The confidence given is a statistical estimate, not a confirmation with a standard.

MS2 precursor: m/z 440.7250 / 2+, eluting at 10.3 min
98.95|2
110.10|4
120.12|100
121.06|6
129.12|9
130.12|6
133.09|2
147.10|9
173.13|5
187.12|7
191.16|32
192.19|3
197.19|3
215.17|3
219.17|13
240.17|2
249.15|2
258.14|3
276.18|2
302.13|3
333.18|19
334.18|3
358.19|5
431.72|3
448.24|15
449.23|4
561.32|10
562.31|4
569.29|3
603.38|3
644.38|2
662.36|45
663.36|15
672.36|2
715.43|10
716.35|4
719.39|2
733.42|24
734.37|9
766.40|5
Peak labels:
147.10  y1 +K
276.18  y2 +E
333.18  y3 +G
448.24  y4 +D
561.32  y5 +L
662.36  y6 +T
733.42  y7 +A
219.17  b2 +FA
734.37  b7
129.12  y1-H2O
258.14  y2-H2O
644.38  y6-H2O
715.43  y7-H2O
302.13  b3-H2O
191.16  a2
431.72  prec-H2O^2+
449.23  y4 M+1
562.31  y5 M+1
663.36  y6 M+1
Sequence: FATLDGEK
Confidence in the match: confident
PTMs: none
Formula: C39H61N9O14
Error: +1.9 ppm
Share of listed intensity explained: 57%
Bond coverage: 7 of 7
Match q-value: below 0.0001
Species: Nitrosopumilus maritimus
Precursor neutral mass: 879.435 Da

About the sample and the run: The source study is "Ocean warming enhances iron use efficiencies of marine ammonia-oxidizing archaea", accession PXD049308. The sample derives from Nitrosopumilus maritimus SCM1. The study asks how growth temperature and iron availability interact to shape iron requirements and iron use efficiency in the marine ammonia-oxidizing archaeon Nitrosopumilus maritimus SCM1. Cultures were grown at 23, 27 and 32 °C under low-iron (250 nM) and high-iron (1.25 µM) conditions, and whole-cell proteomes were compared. Experimental condition: strain: SCM1; material: whole cells; medium: trace metal clean medium with 1 mM ammonia. Digestion was done with trypsin. Data acquired on Orbitrap Fusion. Fragment tolerance: 0.5 m/z.